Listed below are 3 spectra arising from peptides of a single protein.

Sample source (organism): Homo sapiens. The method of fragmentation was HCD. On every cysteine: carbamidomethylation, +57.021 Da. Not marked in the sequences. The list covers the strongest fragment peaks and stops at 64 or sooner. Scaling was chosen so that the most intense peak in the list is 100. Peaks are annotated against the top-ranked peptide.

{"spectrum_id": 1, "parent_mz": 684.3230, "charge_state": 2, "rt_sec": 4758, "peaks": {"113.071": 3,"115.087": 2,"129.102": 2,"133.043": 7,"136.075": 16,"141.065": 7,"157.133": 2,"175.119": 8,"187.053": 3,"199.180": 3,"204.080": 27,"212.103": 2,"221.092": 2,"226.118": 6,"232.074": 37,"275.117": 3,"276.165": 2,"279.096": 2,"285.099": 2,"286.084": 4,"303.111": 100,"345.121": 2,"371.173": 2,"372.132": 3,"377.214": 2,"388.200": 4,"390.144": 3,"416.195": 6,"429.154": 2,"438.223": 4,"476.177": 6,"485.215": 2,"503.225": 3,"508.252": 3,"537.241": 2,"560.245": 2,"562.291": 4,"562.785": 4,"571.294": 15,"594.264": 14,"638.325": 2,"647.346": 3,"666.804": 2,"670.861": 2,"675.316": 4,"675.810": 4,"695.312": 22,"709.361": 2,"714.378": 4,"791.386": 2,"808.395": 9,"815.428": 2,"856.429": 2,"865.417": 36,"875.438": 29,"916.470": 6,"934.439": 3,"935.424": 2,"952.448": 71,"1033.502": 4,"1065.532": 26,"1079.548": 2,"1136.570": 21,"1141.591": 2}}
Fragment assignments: y1 +R at 175.119 | y2 +T at 276.165 | y3 +T at 377.214 | y4 +C at 537.241 | y5 +G at 594.264 | y6 +T at 695.312 | y7 +L at 808.395 | y8 +G at 865.417 | y9 +S at 952.448 | y10 +L at 1065.532 | y11 +A at 1136.570 | b2 +CA at 232.074 | b3 +A at 303.111 | b4 +L at 416.195 | b5 +S at 503.225 | b6 +G at 560.245 | y9-H2O at 934.439 | y9-NH3 at 935.424 | b3-H2O at 285.099 | b5-H2O at 485.215 | a1 at 133.043 | a2 at 204.080 | a3 at 275.117 | a4 at 388.200 | parent-H2O++ at 675.316 | parent-NH3++ at 675.810
Top hit: CAALSGLTGCTTR - very high, 99%

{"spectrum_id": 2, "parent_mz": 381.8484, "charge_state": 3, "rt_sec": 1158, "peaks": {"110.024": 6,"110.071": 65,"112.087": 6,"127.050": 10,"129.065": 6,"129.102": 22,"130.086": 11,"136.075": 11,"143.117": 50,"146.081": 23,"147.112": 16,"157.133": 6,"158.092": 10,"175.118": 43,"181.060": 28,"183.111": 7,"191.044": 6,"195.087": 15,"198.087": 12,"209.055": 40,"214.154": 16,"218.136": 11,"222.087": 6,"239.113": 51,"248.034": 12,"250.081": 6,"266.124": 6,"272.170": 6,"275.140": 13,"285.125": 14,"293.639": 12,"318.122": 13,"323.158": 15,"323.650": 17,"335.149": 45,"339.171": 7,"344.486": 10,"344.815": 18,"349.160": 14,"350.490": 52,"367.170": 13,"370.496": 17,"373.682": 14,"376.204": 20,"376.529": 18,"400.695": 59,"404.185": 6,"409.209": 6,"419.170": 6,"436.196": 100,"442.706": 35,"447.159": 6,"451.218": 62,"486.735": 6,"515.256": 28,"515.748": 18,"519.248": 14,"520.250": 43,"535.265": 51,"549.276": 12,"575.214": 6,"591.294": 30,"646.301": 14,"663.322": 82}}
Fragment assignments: y1 +R at 175.118 | y2 +C at 335.149 | y3 +T at 436.196 | y4 +V at 535.265 | y5 +Q at 663.322 | y6++ +H at 400.695 | y7++ +T at 451.218 | y8++ +A at 486.735 | y1-NH3 at 158.092 | y2-NH3 at 318.122 | y3-NH3 at 419.170 | y5-NH3 at 646.301 | y5-H2O++ at 323.158 | y5-NH3++ at 323.650 | y7-NH3++ at 442.706 | int. GA at 129.065 | int. TH at 239.113 | int. HQ at 266.124 | int. THQ-H2O at 349.160 | int. THQ at 367.170 | H immonium at 110.071 | R-NH3 immonium at 112.087
Top hit: NGATHQVTCR - very high, 99%

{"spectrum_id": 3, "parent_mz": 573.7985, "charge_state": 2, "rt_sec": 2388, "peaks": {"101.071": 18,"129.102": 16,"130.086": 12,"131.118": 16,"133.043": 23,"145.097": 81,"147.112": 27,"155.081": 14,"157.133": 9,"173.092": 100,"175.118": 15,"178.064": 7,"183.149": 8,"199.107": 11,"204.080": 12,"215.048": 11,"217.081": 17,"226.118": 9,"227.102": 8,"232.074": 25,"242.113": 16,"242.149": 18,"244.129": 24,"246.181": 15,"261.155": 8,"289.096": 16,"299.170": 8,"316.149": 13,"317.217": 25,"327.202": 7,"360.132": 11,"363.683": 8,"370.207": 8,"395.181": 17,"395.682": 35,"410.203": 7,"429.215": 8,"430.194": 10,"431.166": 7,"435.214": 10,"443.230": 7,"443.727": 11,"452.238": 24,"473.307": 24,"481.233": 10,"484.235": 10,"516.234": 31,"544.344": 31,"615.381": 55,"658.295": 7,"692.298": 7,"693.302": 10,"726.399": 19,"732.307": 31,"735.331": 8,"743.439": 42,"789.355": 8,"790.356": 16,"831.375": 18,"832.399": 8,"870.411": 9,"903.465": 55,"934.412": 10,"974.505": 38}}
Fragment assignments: y1 +K at 147.112 | y2 +V at 246.181 | y3 +A at 317.217 | y5 +GV at 473.307 | y6 +A at 544.344 | y7 +A at 615.381 | y8 +Q at 743.439 | y9 +C at 903.465 | y9++ at 452.238 | y10 +A at 974.505 | b2 +TA at 173.092 | b3 +A at 244.129 | y1-H2O at 129.102 | y1-NH3 at 130.086 | y9-NH3++ at 443.727 | b2-H2O at 155.081 | b3-H2O at 226.118 | a2 at 145.097 | int. AC-CO at 204.080 | int. AC at 232.074 | int. CQ at 289.096 | int. AAGV at 299.170 | int. GVAV at 327.202 | int. ACQ at 360.132 | Q immonium at 101.071 | C(cam) immonium at 133.043
Top hit: TAACQAAGVAVK - very high, 99%

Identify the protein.
IgGFc-binding protein (FCGBP, Q9Y6R7).